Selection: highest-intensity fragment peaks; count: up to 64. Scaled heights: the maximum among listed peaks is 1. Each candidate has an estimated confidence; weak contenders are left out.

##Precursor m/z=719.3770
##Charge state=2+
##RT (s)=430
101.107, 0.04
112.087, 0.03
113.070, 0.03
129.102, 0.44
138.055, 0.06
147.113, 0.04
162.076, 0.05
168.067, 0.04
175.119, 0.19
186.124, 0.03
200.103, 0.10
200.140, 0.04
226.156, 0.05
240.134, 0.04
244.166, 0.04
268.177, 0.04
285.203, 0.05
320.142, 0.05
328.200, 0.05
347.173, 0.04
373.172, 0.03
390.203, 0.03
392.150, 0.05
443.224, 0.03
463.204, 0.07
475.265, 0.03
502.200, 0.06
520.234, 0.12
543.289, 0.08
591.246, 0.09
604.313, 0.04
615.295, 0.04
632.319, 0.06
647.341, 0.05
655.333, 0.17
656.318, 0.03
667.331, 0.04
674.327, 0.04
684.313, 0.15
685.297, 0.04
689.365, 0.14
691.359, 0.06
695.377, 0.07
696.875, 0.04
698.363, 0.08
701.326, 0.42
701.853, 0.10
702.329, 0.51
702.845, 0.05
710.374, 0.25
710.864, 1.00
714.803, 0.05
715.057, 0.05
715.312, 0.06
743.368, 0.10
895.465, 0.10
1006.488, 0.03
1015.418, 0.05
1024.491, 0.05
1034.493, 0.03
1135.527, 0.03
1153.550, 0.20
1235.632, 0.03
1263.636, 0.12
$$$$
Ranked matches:
#1 KREEAEKYSAAR, near certain
Molecular formula: C60H100N20O21
Calculated monoisotopic mass: 1436.7372 Da
Matched intensity: 42%
Bond coverage: 6 of 11
Organism: Akkermansia muciniphila
Residues the ladder does not order: A5-E6, K7-A11
Ions assigned: 175.119 [y1] | 695.377 [y6] | 895.465 [y8] | 1024.491 [y9] | 1153.550 [y10] | 655.333 [y11++] | 285.203 [b2] | 543.289 [b4] | 743.368 [b6] | 1263.636 [b11] | 632.319 [b11++] | 1006.488 [y9-H2O] | 1135.527 [y10-H2O] | 268.177 [b2-NH3] | 101.107 [a1] | 1235.632 [a11] | 710.374 [parent-H2O++] | 710.864 [parent-NH3++] | 112.087 [imm R-NH3]

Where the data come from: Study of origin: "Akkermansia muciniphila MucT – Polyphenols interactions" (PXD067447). organism=Akkermansia muciniphila ATCC BAA-835. Sample conditions: strain: MucT (ATCC BAA-835); material: cells; medium: basal medium; treatment: vehicle control; time: 21 h. The proteins underwent trypsin digestion. Spectra were recorded on Orbitrap Exploris 480 using HCD fragmentation.